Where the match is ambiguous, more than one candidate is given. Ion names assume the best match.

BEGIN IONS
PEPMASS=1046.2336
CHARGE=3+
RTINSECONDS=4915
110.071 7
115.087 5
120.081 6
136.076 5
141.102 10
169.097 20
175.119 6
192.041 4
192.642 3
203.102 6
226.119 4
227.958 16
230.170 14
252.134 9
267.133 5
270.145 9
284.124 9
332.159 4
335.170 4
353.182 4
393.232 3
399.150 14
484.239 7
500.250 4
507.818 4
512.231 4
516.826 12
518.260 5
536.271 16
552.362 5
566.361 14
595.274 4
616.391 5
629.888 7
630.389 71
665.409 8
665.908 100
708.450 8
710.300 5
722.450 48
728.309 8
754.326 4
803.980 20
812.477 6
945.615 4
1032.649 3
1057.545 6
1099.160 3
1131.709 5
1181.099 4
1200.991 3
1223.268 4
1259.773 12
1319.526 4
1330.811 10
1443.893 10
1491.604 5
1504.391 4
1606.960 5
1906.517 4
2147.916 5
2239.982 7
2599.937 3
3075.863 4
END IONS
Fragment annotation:
| m/z | ion |
|---|---|
| 267.133 | y2 |
| 536.271 | y5 |
| 945.615 | b5 |
| 1032.649 | b6 |
| 516.826 | b6++ |
| 1131.709 | b7 |
| 566.361 | b7++ |
| 1259.773 | b8 |
| 630.389 | b8++ |
| 1330.811 | b9 |
| 665.908 | b9++ |
| 1443.893 | b10 |
| 722.450 | b10++ |
| 1606.960 | b11 |
| 803.980 | b11++ |
| 518.260 | y5-H2O |
| 507.818 | b6-H2O++ |
| 141.102 | int. PA-CO |
| 169.097 | int. PA |
| 203.102 | int. TT |
| 252.134 | int. PAT-H2O |
| 270.145 | int. PAT |
| 284.124 | int. PAD |
| 399.150 | int. PADD |
| 120.081 | immonium F |
| 136.076 | immonium Y |
| 230.170 | intact tag |
Candidate peptides:
* (tmt)-K(tmt)GSITSVQAIYVPADDLTDPAPATTF	probable
Mods: a TMT 6/10/11-plex tag on the N-terminus and a TMT 6/10/11-plex tag on K1; Molecular formula: C136[13C]8H228N30[15N]2O45; Monoisotopic mass: 3135.6745 Da; Explained intensity: 70%; Cleavages seen: 9 of 25; Precursor neutral mass: 3135.679 Da; Termini: one end was not made by the enzyme; Order taken from the database: K1-T5, V12-A21, P22-T24, T25-F26

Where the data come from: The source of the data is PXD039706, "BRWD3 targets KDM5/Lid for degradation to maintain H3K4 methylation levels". The sample derives from Drosophila melanogaster. Recorded for this sample: material: embryos; time: 18-24 h after egg laying; extract: anti-HA immunoprecipitation; mixed conditions: BRWD3-HA IP and Oregon-R control IP, 3 replicates each. Protease for the digest: trypsin. Spectra from Orbitrap Fusion, fragmentation method HCD.